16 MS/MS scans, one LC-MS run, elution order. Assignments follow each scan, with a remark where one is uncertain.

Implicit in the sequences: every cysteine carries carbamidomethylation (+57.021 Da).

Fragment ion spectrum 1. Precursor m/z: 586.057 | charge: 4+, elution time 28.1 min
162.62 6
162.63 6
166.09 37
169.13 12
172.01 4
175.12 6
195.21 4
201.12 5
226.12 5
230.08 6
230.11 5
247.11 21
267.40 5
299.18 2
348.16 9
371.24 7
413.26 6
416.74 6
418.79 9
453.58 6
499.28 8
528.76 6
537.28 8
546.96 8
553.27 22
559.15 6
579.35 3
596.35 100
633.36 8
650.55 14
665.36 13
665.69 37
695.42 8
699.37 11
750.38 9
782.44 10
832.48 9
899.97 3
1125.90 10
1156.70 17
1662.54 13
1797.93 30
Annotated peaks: y1+ at 175.12, y3+ at 371.24, y5+ at 596.35, y6+ at 695.42, y7+ at 832.48, y7++ at 416.74, y10+ at 1156.70, y16+ at 1797.93, y18+++ at 665.36, b2+ at 247.11, b3+ at 348.16, internal VT at 201.12, internal PQ at 226.12
Assignment: VM[+15.9949]TPVTSGKTS[+79.9663]PVKHVPQPVR (possible); else VM[+15.9949]TPVTS[+79.9663]GKTSPVKHVPQPVR (unlikely); else VM[+15.9949]TPVT[+79.9663]SGKTSPVKHVPQPVR (unlikely); else VM[+15.9949]TPVTSGKT[+79.9663]SPVKHVPQPVR (unlikely)

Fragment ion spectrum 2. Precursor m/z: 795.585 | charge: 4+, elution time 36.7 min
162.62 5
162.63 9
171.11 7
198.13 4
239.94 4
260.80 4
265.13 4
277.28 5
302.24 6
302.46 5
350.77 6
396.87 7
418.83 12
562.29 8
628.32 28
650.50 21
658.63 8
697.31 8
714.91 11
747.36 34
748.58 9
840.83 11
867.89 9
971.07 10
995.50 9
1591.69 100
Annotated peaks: y5+ at 628.32, y14++ at 840.83, b2+ at 171.11, b10+ at 995.50, b11++ at 562.29
Assignment: LGLAVM[+15.9949]HGEAQCSESDM[+15.9949]ADGRHS[+79.9663]PPCVR (possible); else LGLAVM[+15.9949]HGEAQCSES[+79.9663]DM[+15.9949]ADGRHSPPCVR (unlikely)

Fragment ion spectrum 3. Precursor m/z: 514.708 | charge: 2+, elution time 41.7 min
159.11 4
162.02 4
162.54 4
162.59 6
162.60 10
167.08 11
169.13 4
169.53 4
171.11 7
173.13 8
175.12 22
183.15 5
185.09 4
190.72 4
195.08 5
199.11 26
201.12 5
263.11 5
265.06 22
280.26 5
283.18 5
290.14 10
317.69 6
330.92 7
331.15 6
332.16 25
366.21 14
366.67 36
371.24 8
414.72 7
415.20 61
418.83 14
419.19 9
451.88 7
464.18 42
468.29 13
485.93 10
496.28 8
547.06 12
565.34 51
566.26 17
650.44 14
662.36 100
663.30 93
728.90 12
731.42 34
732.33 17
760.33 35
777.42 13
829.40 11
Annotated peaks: y1+ at 175.12, y2+ at 290.14, y3+ at 419.19, y4+ at 566.26, y5+ at 663.30, y5++ at 332.16, y7++ at 464.18, b2+ at 199.11, y6-H3PO4+ at 732.33, y6-H3PO4++ at 366.67, y7-H3PO4++ at 415.20, a2+ at 171.11, internal PS[+79.9663] at 265.06
Assignment: TPS[+79.9663]PFEDR (confident)
Share of listed intensity explained: 45%

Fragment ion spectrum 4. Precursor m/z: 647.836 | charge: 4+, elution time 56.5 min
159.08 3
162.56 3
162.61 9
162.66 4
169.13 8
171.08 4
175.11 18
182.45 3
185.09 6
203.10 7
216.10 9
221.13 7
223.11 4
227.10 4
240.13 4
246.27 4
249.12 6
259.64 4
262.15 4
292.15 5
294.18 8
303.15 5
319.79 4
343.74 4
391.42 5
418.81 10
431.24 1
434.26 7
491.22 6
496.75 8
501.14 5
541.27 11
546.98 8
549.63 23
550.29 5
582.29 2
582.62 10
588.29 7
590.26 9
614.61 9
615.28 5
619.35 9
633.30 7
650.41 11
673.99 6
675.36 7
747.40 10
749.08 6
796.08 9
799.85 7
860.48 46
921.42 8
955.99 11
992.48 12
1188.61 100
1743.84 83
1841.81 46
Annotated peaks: none made
Assignment: no confident match

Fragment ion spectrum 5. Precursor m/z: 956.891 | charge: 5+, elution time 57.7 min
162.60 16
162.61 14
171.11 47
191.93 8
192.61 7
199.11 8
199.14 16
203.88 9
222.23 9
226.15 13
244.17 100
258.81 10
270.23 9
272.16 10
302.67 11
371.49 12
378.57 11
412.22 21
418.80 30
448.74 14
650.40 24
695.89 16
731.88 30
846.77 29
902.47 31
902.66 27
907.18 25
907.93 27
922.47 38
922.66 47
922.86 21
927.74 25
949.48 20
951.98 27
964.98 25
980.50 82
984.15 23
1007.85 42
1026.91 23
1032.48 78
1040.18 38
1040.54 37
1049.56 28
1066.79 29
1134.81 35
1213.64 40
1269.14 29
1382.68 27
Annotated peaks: none made
Assignment: no confident match

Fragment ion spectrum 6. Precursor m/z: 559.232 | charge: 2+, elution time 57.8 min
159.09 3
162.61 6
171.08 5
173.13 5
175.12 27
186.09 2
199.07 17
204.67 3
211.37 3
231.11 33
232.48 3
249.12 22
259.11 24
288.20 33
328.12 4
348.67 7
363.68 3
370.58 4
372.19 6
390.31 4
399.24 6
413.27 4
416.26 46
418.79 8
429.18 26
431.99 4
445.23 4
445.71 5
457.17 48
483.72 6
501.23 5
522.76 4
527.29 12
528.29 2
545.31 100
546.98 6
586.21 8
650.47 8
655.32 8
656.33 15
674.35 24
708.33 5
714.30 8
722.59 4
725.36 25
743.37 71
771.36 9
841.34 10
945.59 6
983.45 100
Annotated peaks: y1+ at 175.12, y2+ at 288.20, y3+ at 416.26, y4+ at 545.31, y5+ at 674.35, y6+ at 841.34, y3-NH3+ at 399.24, y4-H2O+ at 527.29, y5-H2O+ at 656.33, y6-H3PO4+ at 743.37, y6-H3PO4++ at 372.19, b2-H2O+ at 259.11, a2+ at 249.12
Assignment: EFS[+79.9663]EEQLR (confident)
Share of listed intensity explained: 49%

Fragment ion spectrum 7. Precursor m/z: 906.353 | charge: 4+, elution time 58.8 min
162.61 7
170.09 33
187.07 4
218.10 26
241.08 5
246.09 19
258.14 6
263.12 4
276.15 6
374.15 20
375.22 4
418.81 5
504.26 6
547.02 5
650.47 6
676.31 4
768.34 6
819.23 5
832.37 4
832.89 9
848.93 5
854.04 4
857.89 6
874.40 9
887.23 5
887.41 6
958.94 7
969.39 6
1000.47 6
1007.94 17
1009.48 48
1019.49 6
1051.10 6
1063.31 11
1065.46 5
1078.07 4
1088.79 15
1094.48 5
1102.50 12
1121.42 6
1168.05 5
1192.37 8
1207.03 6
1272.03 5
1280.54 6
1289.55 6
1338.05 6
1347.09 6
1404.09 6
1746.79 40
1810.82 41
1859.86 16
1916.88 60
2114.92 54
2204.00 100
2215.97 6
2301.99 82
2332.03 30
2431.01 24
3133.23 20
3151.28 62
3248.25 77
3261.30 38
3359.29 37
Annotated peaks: y2+ at 276.15, y3+ at 375.22, y4+ at 504.26, y8+ at 1019.49, y13++ at 832.37, y16++ at 1007.94, y19+ at 2301.99, y20+ at 2431.01, y21++ at 1280.54, y21+++ at 854.04, y22++ at 1338.05, b2+ at 246.09, b3+ at 374.15, b10+ at 1063.31, b11+ at 1192.37, y2-H2O+ at 258.14, y14-H3PO4+ at 1746.79, y15-H3PO4+ at 1859.86, y16-H3PO4+ at 1916.88, y16-H3PO4++ at 958.94, y17-H3PO4++ at 1009.48, y19-H3PO4+ at 2204.00, y19-H3PO4++ at 1102.50, y20-H2O++ at 1207.03, y21-NH3++ at 1272.03, y24-H3PO4++ at 1404.09, y28-H3PO4+ at 3151.28, y29-H2O+ at 3359.29, a2+ at 218.10, internal EG at 187.07
Assignment: NMQGGDDDDDEEGETGLT[+79.9663]EEEKEEEEKEVEK (confident)
Share of listed intensity explained: 59%

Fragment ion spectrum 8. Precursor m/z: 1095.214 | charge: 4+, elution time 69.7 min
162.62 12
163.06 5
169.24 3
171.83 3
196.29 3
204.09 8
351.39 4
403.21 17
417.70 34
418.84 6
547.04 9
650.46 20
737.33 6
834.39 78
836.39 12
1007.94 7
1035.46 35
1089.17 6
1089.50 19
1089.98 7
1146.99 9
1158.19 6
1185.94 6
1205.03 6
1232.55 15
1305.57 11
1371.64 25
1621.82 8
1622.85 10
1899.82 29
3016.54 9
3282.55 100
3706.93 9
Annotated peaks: none made
Assignment: none found

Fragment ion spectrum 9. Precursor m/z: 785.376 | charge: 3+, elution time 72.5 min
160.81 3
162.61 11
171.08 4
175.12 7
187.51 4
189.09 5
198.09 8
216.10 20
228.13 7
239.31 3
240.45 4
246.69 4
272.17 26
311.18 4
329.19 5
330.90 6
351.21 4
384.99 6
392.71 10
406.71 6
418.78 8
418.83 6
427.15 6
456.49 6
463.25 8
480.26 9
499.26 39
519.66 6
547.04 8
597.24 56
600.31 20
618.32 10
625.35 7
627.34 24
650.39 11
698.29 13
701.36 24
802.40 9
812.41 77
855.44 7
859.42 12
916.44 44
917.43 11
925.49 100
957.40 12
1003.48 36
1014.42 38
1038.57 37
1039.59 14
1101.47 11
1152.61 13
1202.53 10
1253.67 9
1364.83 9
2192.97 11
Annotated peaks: y1+ at 175.12, y5+ at 597.24, y6+ at 698.29, y9+ at 957.40, y10+ at 1014.42, y11+ at 1101.47, b5+ at 480.26, b8+ at 812.41, b8++ at 406.71, b9+ at 925.49, b9++ at 463.25, b10+ at 1038.57, b11+ at 1152.61, b12+ at 1253.67, b12++ at 627.34, y5-H3PO4+ at 499.26, y6-H3PO4+ at 600.31, y7-H3PO4+ at 701.36, y8-H3PO4+ at 802.40, y9-H3PO4+ at 859.42, y10-H3PO4+ at 916.44, y11-H3PO4+ at 1003.48, b12-H2O++ at 618.32, internal TS-H2O at 171.08, internal TS at 189.09, internal NT-H2O at 198.09, internal NT at 216.10, internal LN at 228.13
Assignment: VAAHTANFLLNTSGGTTTPASS[+79.9663]R (possible); else VAAHTANFLLNTSGGTTTPAS[+79.9663]SR (possible)

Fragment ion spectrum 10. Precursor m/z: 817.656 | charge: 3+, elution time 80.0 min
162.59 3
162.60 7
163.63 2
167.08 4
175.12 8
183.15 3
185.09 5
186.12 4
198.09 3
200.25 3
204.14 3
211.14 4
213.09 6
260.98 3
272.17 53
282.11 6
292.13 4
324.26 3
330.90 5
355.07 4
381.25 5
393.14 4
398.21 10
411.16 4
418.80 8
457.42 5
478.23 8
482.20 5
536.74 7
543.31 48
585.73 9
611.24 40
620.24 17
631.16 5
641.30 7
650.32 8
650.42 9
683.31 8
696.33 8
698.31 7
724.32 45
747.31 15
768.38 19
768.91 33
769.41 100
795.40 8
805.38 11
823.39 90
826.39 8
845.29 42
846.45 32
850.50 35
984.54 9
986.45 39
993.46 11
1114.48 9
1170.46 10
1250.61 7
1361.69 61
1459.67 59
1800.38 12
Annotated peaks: y1+ at 175.12, y2+ at 272.17, y7+ at 845.29, y10+ at 1170.46, y10++ at 585.73, b4+ at 411.16, b5+ at 482.20, b6+ at 611.24, b7+ at 724.32, b8+ at 823.39, y4-H3PO4+ at 398.21, y10-H3PO4++ at 536.74, y11-H3PO4++ at 620.24, b8-H2O+ at 805.38, b13-H3PO4++ at 698.31, a7+ at 696.33, a8+ at 795.40, internal PD-CO at 185.09, internal PD at 213.09, internal YQ at 292.13
Assignment: TDHGAEIVYQS[+79.9663]PDISM[+15.9949]DGS[+79.9663]PR (confident)
Share of listed intensity explained: 38%

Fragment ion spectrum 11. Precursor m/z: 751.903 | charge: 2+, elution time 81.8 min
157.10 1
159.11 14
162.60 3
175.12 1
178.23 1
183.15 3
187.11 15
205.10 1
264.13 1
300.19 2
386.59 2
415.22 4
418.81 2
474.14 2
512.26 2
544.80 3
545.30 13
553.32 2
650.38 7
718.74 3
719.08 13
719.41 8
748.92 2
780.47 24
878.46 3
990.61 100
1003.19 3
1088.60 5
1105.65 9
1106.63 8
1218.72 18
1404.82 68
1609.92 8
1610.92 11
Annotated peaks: y7+ at 878.46, y9+ at 1088.60, y9++ at 544.80, b2+ at 187.11, b3+ at 300.19, b4+ at 415.22, b5+ at 512.26, y7-H3PO4+ at 780.47, y9-H3PO4+ at 990.61, y10-H3PO4+ at 1105.65, y10-H3PO4++ at 553.32, y11-H3PO4+ at 1218.72, a2+ at 159.11
Assignment: SVIDPLPRPLS[+79.9663]TK (possible); else SVIDPLPRPLST[+79.9663]K (possible)

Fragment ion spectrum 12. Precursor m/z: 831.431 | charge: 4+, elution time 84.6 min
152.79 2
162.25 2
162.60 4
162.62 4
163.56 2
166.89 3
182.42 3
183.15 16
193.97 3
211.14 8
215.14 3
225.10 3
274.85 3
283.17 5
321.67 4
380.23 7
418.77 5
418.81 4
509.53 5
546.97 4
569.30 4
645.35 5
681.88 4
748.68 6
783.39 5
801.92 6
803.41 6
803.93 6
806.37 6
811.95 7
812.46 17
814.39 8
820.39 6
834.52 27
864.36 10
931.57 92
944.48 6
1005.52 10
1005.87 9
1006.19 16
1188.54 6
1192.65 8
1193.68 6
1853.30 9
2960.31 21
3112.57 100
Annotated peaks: y8+ at 834.52, y9+ at 931.57, y16++ at 811.95, y30+ at 3112.57, b2+ at 211.14, b13++ at 645.35, b16-H3PO4++ at 801.92, a2+ at 183.15, internal HS at 225.10, internal PGK at 283.17, internal PPGK at 380.23
Assignment: LPPGKPSAGDVNRPFS[+79.9663]PPVHSSSPPPLAPLAR (possible)

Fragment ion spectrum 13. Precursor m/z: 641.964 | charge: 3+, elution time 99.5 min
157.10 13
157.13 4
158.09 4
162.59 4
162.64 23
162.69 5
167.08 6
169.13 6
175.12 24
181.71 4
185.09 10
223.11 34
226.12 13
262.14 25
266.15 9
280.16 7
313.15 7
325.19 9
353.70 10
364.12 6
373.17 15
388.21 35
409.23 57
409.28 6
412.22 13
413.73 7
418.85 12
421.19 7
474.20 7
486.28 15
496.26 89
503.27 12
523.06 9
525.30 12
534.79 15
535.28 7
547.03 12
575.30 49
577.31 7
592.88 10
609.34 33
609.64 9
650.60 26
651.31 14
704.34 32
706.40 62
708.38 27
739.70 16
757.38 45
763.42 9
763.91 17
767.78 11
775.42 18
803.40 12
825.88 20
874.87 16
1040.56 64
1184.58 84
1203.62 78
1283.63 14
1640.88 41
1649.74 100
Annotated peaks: y1+ at 175.12, y3+ at 409.23, y4+ at 496.26, y5+ at 609.34, y6+ at 706.40, y6++ at 353.70, b2+ at 185.09, b3+ at 313.15, b4+ at 412.22, b5+ at 525.30, y1-NH3+ at 158.09, y7-H3PO4+ at 775.42, y7-H3PO4++ at 388.21, y9-H3PO4++ at 486.28, y11-H3PO4++ at 651.31, b2-H2O+ at 167.08, b7-H3PO4+ at 757.38, a2+ at 157.10, internal PQV at 325.19, internal S[+79.9663]PV at 364.12
Assignment: SPQVLYS[+79.9663]PVS[+79.9663]PLSPHR (possible); else SPQVLY[+79.9663]SPVS[+79.9663]PLSPHR (possible)

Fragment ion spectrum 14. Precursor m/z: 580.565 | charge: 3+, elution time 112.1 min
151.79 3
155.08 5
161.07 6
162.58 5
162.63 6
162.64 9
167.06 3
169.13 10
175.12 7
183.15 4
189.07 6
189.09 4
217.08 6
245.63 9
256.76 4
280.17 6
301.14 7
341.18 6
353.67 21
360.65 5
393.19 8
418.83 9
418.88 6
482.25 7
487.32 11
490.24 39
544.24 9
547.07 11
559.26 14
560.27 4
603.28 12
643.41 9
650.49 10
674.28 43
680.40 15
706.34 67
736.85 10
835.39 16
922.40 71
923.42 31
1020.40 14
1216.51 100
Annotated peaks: y1+ at 175.12, y3+ at 393.19, y4+ at 490.24, y4++ at 245.63, y8+ at 1020.40, y10+ at 1216.51, b2+ at 189.07, y6-H3PO4+ at 706.34, y6-H3PO4++ at 353.67, y7-H3PO4+ at 835.39, a2+ at 161.07, internal GP at 155.08, internal SE-CO at 189.09, internal SE at 217.08, internal GPVS at 341.18
Assignment: GMYDGPVSEFS[+79.9663]PMSR (confident)
Share of listed intensity explained: 48%

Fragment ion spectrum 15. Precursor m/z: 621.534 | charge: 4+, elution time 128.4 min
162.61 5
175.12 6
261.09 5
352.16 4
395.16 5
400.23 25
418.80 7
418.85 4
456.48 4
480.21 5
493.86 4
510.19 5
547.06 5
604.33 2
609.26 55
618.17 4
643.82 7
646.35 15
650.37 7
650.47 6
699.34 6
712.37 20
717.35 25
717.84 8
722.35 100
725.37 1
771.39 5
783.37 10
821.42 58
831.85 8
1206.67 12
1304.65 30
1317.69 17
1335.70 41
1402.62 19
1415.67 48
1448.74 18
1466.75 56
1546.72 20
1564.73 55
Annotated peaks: y1+ at 175.12, y3+ at 400.23, y12+ at 1402.62, y14++ at 831.85, b3+ at 352.16, b5+ at 480.21, b6+ at 609.26, b7+ at 722.35, b8+ at 821.42, y12-H3PO4+ at 1304.65, y13-H3PO4++ at 717.35, y14-H3PO4+ at 1564.73, internal ME at 261.09, internal HGAE at 395.16
Assignment: VDHGAEIVMEALRLS[+79.9663]GGTS[+79.9663]PQR (likely); else VDHGAEIVMEALRLSGGT[+79.9663]S[+79.9663]PQR (unlikely); else VDHGAEIVMEALRLS[+79.9663]GGT[+79.9663]SPQR (unlikely)

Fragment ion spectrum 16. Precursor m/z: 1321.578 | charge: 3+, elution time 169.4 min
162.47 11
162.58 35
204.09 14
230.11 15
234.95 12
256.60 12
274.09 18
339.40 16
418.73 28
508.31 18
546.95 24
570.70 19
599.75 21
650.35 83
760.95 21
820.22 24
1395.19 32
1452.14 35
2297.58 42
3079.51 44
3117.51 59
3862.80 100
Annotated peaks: none made
Assignment: no reliable match

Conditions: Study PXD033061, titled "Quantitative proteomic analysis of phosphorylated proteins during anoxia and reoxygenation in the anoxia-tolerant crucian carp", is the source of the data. Derived from Carassius carassius. The sample: material: brain; extract: phosphopeptides (TiO2 enrichment). enzyme=trypsin. These spectra were measured on Q Exactive.